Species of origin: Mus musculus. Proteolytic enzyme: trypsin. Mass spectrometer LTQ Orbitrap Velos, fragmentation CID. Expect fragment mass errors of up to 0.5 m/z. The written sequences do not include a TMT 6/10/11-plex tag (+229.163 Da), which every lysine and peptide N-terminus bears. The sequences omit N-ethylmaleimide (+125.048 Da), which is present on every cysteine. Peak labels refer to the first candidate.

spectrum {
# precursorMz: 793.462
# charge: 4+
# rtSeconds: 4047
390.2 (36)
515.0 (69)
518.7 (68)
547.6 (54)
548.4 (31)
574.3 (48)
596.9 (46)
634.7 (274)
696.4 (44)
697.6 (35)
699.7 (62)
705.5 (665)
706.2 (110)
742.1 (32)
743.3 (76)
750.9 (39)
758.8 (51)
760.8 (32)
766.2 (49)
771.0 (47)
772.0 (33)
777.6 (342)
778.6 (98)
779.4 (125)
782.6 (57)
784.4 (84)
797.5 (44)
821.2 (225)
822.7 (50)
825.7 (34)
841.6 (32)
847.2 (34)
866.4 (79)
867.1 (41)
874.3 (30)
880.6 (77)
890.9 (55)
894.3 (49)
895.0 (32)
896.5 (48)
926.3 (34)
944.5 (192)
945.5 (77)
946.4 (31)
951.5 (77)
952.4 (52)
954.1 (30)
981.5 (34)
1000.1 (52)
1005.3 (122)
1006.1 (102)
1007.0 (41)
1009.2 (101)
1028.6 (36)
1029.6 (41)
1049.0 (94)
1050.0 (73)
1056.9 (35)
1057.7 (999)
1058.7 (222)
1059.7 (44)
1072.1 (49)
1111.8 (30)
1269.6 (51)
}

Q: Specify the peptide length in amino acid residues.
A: 20 residues long.

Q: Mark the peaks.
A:
y_13 2+ or b_7: 1057.7
y_13 3+: 705.5
y_8 2+: 777.6
y_11 3+: 634.7
y_9 2+: 821.2
b_6: 944.5
b_5-H2O: 779.4
y_12 2+: 1009.2
y_13-H2O 2+ or y_13-NH3 2+: 1049.0
b_6 13C: 945.5
b_9: 1269.6
b_15 2+: 1072.1
y_3: 574.3
b_4: 696.4
b_5: 797.5
y_5: 1028.6

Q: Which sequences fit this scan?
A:
- ATMYTFLPDNFSPAKPKPTK [99%]

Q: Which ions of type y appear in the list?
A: y3, y5, y8, y9, y11, y12 and y13.

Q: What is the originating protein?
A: Myogenesis-regulating glycosidase (Myorg, Q69ZQ1), residues 32 to 51.

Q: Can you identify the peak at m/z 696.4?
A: m/z 696.4 represents b_4, namely the first 4 residues (ATMY), charge 1+.

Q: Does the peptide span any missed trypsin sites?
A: No missed cleavages.